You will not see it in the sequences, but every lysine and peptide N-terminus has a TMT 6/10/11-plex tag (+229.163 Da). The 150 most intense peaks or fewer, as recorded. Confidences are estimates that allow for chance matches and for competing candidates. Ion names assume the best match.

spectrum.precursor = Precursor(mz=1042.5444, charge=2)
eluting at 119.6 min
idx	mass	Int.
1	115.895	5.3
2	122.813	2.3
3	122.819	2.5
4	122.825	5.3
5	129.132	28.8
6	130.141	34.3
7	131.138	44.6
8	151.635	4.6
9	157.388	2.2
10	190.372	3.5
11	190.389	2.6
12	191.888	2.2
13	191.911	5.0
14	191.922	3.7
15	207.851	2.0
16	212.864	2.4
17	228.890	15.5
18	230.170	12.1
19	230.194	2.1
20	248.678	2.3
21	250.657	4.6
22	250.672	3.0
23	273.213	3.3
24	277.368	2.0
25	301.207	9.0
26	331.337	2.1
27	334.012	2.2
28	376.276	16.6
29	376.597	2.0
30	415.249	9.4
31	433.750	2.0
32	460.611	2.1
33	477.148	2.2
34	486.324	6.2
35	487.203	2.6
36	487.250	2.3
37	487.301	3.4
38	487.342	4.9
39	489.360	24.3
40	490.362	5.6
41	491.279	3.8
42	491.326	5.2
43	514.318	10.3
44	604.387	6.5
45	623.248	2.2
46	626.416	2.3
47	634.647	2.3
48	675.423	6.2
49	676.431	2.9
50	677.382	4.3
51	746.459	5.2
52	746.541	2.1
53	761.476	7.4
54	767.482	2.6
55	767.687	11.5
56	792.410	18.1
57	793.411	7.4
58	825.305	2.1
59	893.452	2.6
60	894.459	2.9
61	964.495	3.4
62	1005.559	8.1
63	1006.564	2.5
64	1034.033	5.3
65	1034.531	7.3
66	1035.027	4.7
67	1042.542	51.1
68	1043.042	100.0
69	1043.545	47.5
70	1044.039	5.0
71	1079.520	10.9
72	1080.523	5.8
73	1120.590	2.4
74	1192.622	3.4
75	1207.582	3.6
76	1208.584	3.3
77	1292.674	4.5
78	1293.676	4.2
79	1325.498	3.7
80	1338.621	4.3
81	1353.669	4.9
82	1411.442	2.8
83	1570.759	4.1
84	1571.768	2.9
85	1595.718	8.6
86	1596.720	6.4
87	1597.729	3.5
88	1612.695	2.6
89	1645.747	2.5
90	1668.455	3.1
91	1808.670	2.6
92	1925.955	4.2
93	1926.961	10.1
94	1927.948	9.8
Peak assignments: 1043.042 -> precursor++ 13C; 1042.542 -> precursor++; 1043.545 -> precursor++ 13C2; 131.138 -> reporter ion; 130.141 -> reporter ion; 129.132 -> reporter ion; 489.360 -> y2+; 792.410 -> b5+; 376.276 -> y1+; 230.170 -> tag ion; 1079.520 -> b8+; 514.318 -> b3+; 415.249 -> b2+; 301.207 -> b1+; 1595.718 -> b13+; 1005.559 -> y7+; 793.411 -> b5+ 13C; 1034.531 -> precursor-NH3++ 13C; 604.387 -> y3+; 1596.720 -> b13+ 13C; 486.324 -> a3+; 675.423 -> y4+; 1080.523 -> b8+ 13C; 490.362 -> y2+ 13C; 1034.033 -> precursor-NH3++; 746.459 -> y5+; 1044.039 -> precursor++ 13C3; 1035.027 -> precursor-NH3++ 13C2; 1292.674 -> y10+; 677.382 -> b4+; 1338.621 -> b10+; 1293.676 -> y10+ 13C; 1570.759 -> y12+; 1207.582 -> b9+; 1597.729 -> b13+ 13C2; 964.495 -> b7+; 1208.584 -> b9+ 13C; 273.213 -> a1+; 894.459 -> b6+ 13C; 1571.768 -> y12+ 13C; 676.431 -> y4+ 13C; 893.452 -> b6+; 1006.564 -> y7+ 13C; 1120.590 -> y8+
Peptide call: ANVYDTAN[+0.9840]QMAADIK
Posterior probability: 0.99
Calculated monoisotopic mass: 2083.0662 Da
Backbone bonds with an ion: 14 of 14
Protein: UPF0342 protein BWR10_08440 (BWR10_08440, A0A0D6UEF9)
Protein positions: 2-16
Protein's organism: Lacticaseibacillus rhamnosus
Observed mass: 2083.074 Da
Residues whose order the peaks leave open: none

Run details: Sampled organism(s): Lacticaseibacillus rhamnosus. Sample conditions: strain: BS-Pro-8 (KCTC 15876BP); material: bacterial vesicles (extracellular vesicles and cell-derived vesicles, pooled); method: TMT 6-plex, nano-LC C18, Orbitrap Exploris 480; tmt channels: extracellular vesicles and cell-derived vesicles. Proteins were digested with trypsin. For these spectra the fragmentation method was HCD.